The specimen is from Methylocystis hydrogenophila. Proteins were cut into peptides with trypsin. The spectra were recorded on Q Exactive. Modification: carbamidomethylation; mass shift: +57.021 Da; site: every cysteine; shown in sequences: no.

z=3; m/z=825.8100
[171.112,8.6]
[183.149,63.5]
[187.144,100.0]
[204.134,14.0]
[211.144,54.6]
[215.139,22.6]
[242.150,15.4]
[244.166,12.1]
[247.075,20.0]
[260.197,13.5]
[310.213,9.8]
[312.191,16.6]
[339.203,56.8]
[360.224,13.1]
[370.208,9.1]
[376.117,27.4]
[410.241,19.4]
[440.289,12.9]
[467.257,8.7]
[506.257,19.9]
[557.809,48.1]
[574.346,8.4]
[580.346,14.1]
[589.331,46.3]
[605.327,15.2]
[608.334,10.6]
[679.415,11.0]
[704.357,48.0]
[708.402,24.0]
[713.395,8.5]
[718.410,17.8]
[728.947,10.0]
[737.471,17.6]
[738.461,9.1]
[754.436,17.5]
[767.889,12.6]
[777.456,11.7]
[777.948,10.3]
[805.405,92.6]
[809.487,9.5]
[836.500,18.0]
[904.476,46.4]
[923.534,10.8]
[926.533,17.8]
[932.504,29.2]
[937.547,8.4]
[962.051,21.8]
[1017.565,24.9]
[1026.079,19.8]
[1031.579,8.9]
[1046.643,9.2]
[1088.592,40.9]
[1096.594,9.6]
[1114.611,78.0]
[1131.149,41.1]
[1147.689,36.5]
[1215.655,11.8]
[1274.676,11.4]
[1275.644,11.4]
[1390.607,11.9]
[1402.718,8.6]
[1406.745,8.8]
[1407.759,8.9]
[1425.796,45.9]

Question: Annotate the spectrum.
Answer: y2 (204.134), y4 (360.224), y7 (589.331), y8 (704.357), y9 (805.405), y10 (904.476), y11 (1017.565), y12 (1114.611), y12++ (557.809), y13 (1215.655), y13++ (608.334), y15 (1425.796), y15++ (713.395), y16++ (777.456), y19++ (926.533), y20++ (962.051), y21++ (1026.079), y23++ (1131.149), y23+++ (754.436), b2 (215.139), b3 (312.191), b11 (1147.689), b11++ (574.346), y12-H2O (1096.594), a2 (187.144), int GL (171.112), int IP-CO (183.149), int IP (211.144), int LQ (242.150), int PLV (310.213), int PLQ (339.203), int LQAG (370.208), int PLQA (410.241), int KPLT (440.289), int PLQAGL (580.346)

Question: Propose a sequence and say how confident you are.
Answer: TIPLQAGLQKPLTPLVTDGTAGVGK (prob. 99%)